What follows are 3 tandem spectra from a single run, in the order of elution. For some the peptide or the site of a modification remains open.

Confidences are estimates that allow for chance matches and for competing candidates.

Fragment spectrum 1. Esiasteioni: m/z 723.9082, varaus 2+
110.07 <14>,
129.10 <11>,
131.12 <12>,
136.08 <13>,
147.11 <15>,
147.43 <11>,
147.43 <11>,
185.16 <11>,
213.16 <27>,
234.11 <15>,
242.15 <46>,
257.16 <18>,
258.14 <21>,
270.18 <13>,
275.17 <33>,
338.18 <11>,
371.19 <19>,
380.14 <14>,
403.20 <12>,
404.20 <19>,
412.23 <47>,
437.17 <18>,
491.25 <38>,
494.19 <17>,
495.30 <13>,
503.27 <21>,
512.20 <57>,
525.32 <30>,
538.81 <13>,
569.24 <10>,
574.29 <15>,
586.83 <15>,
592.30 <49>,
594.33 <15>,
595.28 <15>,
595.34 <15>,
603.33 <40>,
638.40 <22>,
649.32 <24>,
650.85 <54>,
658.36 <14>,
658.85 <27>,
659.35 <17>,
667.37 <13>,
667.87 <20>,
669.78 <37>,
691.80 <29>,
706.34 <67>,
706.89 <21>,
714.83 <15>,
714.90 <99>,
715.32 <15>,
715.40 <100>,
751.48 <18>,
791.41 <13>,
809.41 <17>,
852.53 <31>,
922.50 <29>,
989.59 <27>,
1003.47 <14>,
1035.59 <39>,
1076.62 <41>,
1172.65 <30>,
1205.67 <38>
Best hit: LQESHTLLLHQK, 0.99
Ions assigned: {"Imm-H": 110.07, "y1-H2O": 129.10, "y1": 147.11, "b2": 242.15, "y2-H2O": 257.16, "y2-NH3": 258.14, "y2": 275.17, "b3": 371.19, "y3": 412.23, "y8^2+": 495.30, "y4": 525.32, "y9^2+": 538.81, "b10^2+": 586.83, "y10-H2O^2+": 594.33, "b5": 595.28, "y10^2+": 603.33, "y5": 638.40, "b11^2+": 650.85, "y11-H2O^2+": 658.36, "y11-NH3^2+": 658.85, "y11^2+": 667.37, "y11^2+ M+1": 667.87, "precursor-H2O^2+": 714.90, "precursor-NH3^2+": 715.40, "y6": 751.48, "b7-H2O": 791.41, "b7": 809.41, "y7": 852.53, "b8": 922.50, "y8": 989.59, "b9": 1035.59, "y9": 1076.62, "b10": 1172.65, "y10": 1205.67}

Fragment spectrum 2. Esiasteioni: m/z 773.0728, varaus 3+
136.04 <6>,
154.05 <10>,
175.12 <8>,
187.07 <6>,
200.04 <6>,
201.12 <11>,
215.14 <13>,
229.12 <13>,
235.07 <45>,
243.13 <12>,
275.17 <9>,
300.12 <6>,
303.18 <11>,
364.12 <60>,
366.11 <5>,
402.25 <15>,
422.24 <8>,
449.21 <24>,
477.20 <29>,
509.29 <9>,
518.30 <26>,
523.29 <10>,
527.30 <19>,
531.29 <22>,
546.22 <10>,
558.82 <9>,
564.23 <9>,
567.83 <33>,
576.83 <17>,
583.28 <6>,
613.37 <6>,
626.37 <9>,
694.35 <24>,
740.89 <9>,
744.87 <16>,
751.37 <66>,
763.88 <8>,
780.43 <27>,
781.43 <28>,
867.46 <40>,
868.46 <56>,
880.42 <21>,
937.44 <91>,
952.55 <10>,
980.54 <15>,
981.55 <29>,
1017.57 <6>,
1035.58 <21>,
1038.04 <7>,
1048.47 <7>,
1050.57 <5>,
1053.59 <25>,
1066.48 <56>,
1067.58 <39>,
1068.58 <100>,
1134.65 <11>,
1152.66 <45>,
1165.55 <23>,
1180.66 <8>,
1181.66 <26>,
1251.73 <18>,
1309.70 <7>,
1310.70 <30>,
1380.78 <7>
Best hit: ELLTRPEITVVEGEGYEVQR, 0.99
Ions assigned: {"y1": 175.12, "internal EG": 187.07, "internal TV": 201.12, "a2": 215.14, "internal VE": 229.12, "b2": 243.13, "y2": 303.18, "y3": 402.25, "internal GYEV": 449.21, "b9-H2O^2+": 518.30, "b9^2+": 527.30, "y4": 531.29, "b10-H2O^2+": 567.83, "b10^2+": 576.83, "y10^2+": 583.28, "b5": 613.37, "b11^2+": 626.37, "y5": 694.35, "y6": 751.37, "y7": 880.42, "y8": 937.44, "b8": 952.55, "b9-H2O": 1035.58, "y18^2+": 1038.04, "y9-H2O": 1048.47, "b9": 1053.59, "y9": 1066.48, "b10-H2O": 1134.65, "b10": 1152.66, "y10": 1165.55, "b11": 1251.73, "b12": 1380.78}

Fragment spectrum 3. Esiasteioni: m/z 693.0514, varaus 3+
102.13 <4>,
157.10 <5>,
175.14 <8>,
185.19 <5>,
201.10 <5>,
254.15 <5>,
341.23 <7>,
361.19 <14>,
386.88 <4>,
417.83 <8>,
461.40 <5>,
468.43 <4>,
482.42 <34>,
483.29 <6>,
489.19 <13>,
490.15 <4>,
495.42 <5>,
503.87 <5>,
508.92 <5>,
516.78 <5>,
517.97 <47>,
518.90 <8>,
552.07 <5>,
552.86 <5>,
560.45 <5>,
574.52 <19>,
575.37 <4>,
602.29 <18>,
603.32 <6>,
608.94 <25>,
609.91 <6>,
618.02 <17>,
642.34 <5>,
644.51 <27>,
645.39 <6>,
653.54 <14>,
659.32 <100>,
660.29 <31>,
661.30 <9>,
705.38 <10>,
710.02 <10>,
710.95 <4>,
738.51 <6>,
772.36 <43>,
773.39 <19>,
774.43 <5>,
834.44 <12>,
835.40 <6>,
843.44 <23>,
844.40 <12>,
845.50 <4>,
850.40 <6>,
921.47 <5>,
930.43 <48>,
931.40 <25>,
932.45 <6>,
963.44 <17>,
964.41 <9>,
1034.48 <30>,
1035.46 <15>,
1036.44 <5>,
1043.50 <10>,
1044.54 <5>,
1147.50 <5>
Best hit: LARPPGLEEALSALGLQGER, 0.60
Ions assigned: {"b3": 341.23, "y3": 361.19}

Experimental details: The sample: run type: standard. Acquired with HCD fragmentation. The sample consists of synthetic peptides.